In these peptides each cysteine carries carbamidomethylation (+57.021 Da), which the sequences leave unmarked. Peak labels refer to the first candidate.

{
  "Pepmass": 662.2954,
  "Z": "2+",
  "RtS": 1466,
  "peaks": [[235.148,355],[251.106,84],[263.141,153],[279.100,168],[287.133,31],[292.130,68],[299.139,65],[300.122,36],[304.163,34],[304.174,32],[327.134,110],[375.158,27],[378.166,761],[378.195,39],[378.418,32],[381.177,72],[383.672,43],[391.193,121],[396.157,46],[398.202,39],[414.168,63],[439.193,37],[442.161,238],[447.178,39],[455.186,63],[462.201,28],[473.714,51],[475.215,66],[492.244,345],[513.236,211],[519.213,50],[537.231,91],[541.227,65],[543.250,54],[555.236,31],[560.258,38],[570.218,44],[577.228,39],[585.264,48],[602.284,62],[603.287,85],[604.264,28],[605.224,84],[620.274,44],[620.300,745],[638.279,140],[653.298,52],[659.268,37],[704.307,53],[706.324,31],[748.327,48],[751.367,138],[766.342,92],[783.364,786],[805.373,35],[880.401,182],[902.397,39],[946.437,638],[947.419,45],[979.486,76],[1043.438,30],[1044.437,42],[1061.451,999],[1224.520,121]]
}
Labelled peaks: y2 +ER 304.163, y3 +S 391.193, y4 +T 492.244, y5 +Q 620.300, y6 +Y 783.364, y7 +Y 946.437, y7^2 473.714, y8 +D 1061.451, y9 +Y 1224.520, b2 +VY 263.141, b3 +D 378.166, b4 +Y 541.227, b5 +Y 704.307, y2-17 287.133, y4-17 475.215, y5-18 602.284, y6-17 766.342, y6-17^2 383.672, y8-18 1043.438, y8-17 1044.437, a2 235.148, a4 513.236, precursor-18^2 653.298, internal YD 279.100, internal YQ 292.130, internal YY-28 299.139, internal YY 327.134, internal YDY 442.161, internal DYYQ 570.218, internal YDYY 605.224
Plausible peptides: {"VYDYYQTSER": "99%"}
PTMs: none | Theoretical neutral mass: 1322.5779 Da | Precursor error: -1.2 ppm | Backbone bonds with an ion: 8 of 9 | Precursor neutral mass: 1322.576 Da | Stretches of unproven order: E9-R10

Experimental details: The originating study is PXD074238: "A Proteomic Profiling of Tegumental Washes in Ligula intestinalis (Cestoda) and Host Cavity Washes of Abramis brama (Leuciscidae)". Recorded for this sample: extract: PBS wash with protease inhibitors. The digest was prepared with trypsin. The mass spectrometer used for acquisition was timsTOF Pro.